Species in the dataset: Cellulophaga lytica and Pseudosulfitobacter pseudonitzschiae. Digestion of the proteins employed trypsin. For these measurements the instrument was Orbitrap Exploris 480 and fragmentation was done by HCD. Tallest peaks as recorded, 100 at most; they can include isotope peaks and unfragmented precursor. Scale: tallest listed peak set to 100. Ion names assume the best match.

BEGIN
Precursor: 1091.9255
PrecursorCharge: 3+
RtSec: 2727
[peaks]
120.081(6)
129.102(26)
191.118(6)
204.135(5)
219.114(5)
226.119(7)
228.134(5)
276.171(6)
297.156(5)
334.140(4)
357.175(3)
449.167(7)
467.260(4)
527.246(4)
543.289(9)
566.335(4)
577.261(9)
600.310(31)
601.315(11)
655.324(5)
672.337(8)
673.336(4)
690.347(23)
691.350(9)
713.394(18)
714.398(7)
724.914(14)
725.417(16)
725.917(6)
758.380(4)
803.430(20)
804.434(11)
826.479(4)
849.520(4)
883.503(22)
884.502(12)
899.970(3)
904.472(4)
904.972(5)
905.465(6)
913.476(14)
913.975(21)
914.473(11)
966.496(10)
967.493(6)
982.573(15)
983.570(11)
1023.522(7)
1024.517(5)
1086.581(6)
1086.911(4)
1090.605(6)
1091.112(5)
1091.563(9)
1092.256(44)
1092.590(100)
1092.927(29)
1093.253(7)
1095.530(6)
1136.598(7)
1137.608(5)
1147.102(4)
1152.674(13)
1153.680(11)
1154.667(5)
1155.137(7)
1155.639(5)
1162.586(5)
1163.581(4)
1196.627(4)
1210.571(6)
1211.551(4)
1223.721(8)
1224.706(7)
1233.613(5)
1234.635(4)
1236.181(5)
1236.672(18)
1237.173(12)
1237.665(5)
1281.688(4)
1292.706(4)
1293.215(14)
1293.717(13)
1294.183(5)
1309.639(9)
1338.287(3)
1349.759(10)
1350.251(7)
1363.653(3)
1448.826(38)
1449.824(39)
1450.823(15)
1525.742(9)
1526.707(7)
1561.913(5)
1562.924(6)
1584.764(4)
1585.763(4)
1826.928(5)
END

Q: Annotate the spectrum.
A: 204.135 y2, 543.289 y6, 600.310 y7, 713.394 y8, 826.479 y9, 883.503 y10, 982.573 y11, 1152.674 y13, 1223.721 y14, 1448.826 y16, 724.914 y16++, 1561.913 y17, 1236.181 y24++, 1292.706 y25++, 219.114 b2, 334.140 b3, 449.167 b4, 577.261 b5, 690.347 b6, 803.430 b7, 966.496 b8, 1095.530 b9, 1210.571 b10, 1584.764 b13, 913.476 b15++, 129.102 y1-H2O, 672.337 b6-H2O, 904.472 b15-H2O++, 904.972 b15-NH3++, 191.118 a2, 226.119 internal-PQ, 228.134 internal-LN, 276.171 internal-FK, 297.156 internal-PQA, 467.260 internal-PQAGI, 120.081 F immonium, 601.315 y7 isotope, 673.336 b6-H2O isotope, 691.350 b6 isotope, 714.398 y8 isotope, 725.417 y16++ isotope, 725.917 y16++ 2nd isotope, 804.434 b7 isotope, 884.502 y10 isotope, 913.975 b15++ isotope, 914.473 b15++ 2nd isotope, 967.493 b8 isotope, 983.570 y11 isotope, 1153.680 y13 isotope, 1449.824 y16 isotope, 1450.823 y16 2nd isotope, 1562.924 y17 isotope, 1585.763 b13 isotope

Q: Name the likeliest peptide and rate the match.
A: AFDDKLLYEDLNFKLPQAGIVGIIGPNGAGK (0.99)